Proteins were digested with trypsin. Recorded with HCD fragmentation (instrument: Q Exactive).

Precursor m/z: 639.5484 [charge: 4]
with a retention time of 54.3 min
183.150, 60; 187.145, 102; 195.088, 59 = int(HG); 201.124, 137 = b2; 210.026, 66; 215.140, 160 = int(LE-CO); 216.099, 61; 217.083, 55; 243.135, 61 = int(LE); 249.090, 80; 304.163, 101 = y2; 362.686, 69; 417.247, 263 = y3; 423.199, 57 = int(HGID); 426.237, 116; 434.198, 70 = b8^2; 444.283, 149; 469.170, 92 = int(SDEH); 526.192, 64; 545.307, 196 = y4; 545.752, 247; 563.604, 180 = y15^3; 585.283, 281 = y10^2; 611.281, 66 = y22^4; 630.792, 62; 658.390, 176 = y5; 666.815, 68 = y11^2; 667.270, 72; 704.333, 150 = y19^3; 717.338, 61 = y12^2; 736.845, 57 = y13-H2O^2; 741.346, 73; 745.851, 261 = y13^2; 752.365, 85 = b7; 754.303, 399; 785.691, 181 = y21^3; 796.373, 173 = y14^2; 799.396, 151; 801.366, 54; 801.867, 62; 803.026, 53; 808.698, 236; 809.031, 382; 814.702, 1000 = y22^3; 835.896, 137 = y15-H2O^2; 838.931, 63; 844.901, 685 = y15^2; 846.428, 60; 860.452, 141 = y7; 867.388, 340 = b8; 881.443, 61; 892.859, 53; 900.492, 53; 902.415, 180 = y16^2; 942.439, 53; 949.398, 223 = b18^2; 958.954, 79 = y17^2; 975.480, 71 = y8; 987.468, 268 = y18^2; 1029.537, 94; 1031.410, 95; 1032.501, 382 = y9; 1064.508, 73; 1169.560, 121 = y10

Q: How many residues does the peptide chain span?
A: A total of 23 residues.

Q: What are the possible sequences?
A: ISDEHGIDPTGTYHGDSDLQLER
Confidence in the match: secure